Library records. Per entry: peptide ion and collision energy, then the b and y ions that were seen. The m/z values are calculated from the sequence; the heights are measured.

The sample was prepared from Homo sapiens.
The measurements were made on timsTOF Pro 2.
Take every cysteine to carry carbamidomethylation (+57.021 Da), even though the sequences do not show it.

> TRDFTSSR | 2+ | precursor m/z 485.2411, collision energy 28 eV
258.156 39 b2
349.183 12 y3
373.183 24 b3
450.231 30 y4
520.251 23 b4
597.299 20 y5
621.299 38 b5
708.331 24 b6
712.326 100 y6
795.363 32 b7

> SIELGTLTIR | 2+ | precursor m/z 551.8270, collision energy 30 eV
330.166 33 b3
500.271 12 b5
603.382 25 y5
660.404 89 y6
714.403 50 b7
773.488 79 y7
902.531 100 y8

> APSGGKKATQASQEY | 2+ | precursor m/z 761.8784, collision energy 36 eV
370.172 100 b5
526.214 64 y4
697.399 28 b8
725.310 68 y6
1084.575 36 b12

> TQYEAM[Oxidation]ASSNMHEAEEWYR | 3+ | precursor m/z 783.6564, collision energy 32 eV
230.114 8 b2
338.182 1 y2
393.177 10 b3
491.717 1 y7^2+
522.219 9 b4
524.262 2 y3
560.246 3 y8^2+
593.257 2 b5
625.767 1 y9^2+
653.304 2 y4
682.788 1 y10^2+
684.271 2 b12^2+
726.304 3 y11^2+
740.292 2 b6
748.793 1 b13^2+
769.820 4 y12^2+
782.347 2 y5
784.311 100 b14^2+
805.339 6 y13^2+
811.329 2 b7
848.833 1 b15^2+
853.384 4 y6
878.856 10 y14^2+
898.361 1 b8
913.354 1 b16^2+
914.375 15 y15^2+
978.896 21 y16^2+
982.427 3 y7
985.393 1 b9
1006.393 1 b17^2+
1060.428 65 y17^2+
1087.925 1 b18^2+
1099.436 1 b10
1119.485 2 y8
1124.457 1 y18^2+
1230.477 1 b11
1250.526 1 y9
1364.569 1 y10
1451.601 1 y11
1538.633 1 y12
1609.670 1 y13